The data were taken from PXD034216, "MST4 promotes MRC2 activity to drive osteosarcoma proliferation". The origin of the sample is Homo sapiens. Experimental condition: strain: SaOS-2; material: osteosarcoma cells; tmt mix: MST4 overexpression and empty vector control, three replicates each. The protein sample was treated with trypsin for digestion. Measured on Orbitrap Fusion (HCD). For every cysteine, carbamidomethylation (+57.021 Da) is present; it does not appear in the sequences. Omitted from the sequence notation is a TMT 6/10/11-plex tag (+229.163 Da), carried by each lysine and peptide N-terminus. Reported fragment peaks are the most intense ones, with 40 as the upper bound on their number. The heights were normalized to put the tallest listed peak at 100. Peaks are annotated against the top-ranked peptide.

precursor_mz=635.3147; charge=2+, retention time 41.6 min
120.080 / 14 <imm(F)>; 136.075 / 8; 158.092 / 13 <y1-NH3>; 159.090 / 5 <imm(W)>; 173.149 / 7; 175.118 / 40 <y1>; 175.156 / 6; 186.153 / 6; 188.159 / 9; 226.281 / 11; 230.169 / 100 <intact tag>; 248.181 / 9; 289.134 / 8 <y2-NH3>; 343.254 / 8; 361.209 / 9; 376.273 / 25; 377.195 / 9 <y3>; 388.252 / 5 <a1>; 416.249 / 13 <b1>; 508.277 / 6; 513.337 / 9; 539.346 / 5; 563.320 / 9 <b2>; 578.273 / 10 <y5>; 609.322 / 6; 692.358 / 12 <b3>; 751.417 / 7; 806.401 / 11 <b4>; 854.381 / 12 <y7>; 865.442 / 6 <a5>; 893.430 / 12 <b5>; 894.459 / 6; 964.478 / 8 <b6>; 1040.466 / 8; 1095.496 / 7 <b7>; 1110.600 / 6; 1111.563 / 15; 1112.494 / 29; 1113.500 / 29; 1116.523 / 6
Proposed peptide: WFENSAMR, probability 99%
Modifications: only the fixed ones | Molecular formula: C54[13C]4H85N14[15N]O15S | Theoretical neutral mass: 1268.6175 Da | Precursor mass error: -2.1 ppm | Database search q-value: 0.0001 | Protein match: Intron Large complex component GCFC2 (GCFC2, P16383) | Species: Homo sapiens | Residues whose order the peaks leave open: none